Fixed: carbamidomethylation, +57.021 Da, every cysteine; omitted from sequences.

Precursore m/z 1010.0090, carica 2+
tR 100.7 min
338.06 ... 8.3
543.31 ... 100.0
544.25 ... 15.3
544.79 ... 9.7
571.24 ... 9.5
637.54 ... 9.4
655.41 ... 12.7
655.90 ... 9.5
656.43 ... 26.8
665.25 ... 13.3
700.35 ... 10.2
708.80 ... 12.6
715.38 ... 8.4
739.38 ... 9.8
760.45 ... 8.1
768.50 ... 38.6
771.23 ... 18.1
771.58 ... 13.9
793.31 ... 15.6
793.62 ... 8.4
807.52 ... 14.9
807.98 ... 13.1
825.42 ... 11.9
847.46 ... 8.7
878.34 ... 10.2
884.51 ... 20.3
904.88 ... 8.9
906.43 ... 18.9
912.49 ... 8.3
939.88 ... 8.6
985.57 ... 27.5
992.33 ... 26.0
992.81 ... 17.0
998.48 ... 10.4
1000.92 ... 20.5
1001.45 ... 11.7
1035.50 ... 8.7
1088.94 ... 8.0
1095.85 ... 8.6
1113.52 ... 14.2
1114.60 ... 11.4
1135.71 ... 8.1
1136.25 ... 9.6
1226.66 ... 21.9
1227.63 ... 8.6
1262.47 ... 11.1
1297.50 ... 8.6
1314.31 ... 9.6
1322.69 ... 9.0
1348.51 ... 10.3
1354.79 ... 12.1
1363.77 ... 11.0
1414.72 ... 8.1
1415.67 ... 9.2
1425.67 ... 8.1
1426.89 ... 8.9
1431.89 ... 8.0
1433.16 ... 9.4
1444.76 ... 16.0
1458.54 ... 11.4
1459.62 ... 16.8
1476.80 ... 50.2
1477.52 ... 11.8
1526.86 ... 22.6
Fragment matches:
y5: 543.31
b13: 1476.80
y9: 985.57
y6: 656.43
y14: 1526.86
y11: 1226.66
parent-H2O²⁺: 1000.92
y8: 884.51
b8: 906.43
b13-NH3: 1459.62
b7: 793.31
y5 iso1: 544.25
y10: 1113.52
b6: 665.25
y12: 1354.79
y10 iso1: 1114.60
b12: 1363.77
a8: 878.34
y11 iso1: 1227.63
y13: 1425.67
Putative IDs:
1) CGQFTAQIQTLDIPGEIK 99%
Elemental formula: C88H143N23O29S; Theoretical neutral mass: 2018.0143 Da; Bonds covered: 9 of 17; Taxon: Prymnesium parvum

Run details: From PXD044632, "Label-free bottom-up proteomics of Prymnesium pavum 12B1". The sample material stems from Prymnesium parvum. Enzyme: trypsin. Fragmentation: CID; instrument: Orbitrap Fusion. The fragment scans are low resolution (about ±0.5 m/z).